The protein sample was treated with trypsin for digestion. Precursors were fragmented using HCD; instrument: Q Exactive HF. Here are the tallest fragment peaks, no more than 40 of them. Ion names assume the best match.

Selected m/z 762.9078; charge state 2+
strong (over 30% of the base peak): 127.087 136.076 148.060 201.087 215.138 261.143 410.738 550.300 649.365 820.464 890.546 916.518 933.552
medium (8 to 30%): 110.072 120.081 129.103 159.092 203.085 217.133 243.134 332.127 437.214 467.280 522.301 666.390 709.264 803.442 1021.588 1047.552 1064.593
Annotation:
- H immonium, 110.072
- y1, 148.060
- int. AE, 201.087
- int. MA, 203.085
- y2-H2O, 243.134
- y2, 261.143
- int. MAE, 332.127
- b7²⁺, 410.738
- b4, 437.214
- b8²⁺, 467.280
- a5, 522.301
- b5, 550.300
- b6, 649.365
- b7-NH3, 803.442
- b7, 820.464
- b8-NH3, 916.518
- b8, 933.552
- b9, 1064.593
Ranking:
1) AVEHLVK(carb)LMAELE, probability 90%
PTMs: carbamylation on K7
Chemical formula: C67H113N17O21S
Theoretical neutral mass: 1523.8018 Da
Matched intensity: 72%
Backbone bonds with an ion: 8 of 12
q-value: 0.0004
Order not shown by the fragments: A1-H4, A10-E11